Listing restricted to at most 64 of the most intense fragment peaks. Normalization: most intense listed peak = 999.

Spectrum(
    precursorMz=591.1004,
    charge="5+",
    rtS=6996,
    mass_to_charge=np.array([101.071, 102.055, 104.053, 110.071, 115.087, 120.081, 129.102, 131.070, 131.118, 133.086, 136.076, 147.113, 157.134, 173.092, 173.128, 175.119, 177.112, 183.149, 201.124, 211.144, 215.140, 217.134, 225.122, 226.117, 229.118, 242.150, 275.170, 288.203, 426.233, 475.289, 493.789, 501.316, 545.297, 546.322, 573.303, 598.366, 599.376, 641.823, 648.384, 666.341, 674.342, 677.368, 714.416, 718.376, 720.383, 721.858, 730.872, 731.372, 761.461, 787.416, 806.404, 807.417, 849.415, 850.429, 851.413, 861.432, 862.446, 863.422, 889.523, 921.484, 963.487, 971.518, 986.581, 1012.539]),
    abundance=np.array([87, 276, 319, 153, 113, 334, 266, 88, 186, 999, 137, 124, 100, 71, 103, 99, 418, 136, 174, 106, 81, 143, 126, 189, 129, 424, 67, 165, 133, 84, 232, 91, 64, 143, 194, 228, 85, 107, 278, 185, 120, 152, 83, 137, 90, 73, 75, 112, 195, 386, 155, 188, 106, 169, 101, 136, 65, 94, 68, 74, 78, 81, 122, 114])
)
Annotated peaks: y1+ +K (147.113), y7+ (861.432), y11++ (666.341), y12++ +E (730.872), y13++ +L (787.416), b2+ +IQ (242.150), y1-H2O+ (129.102), y8-H2O+ (971.518), y12-H2O++ (721.858), b2-NH3+ (225.122), Q immonium (101.071), E immonium (102.055), M immonium (104.053), H immonium (110.071), F immonium (120.081), y12++ M+1 (731.372)
Interpretation: IQIDPMITHTMPLEDINKGFELMHK, good, 90%
Molecular formula: C131H211N33O38S3; Calculated monoisotopic mass: 2950.4755 Da; Precursor mass error: -3.3 ppm; Measured neutral mass: 2950.466 Da; Order not shown by the fragments: I1-Q2, I3-P12, D15-K18, G19-H24
Likely co-fragmented peptide: KIAFEEMLEMASLGAK (3+, m/z 589.97): y3+ (275.170), y5+ (475.289), y7+ (677.368), b6+ (718.376), b7+ (849.415)

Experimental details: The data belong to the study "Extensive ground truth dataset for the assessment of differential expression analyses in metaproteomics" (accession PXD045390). Digestion of the proteins employed trypsin. For these measurements the instrument was Orbitrap Exploris 480 and fragmentation was done by HCD.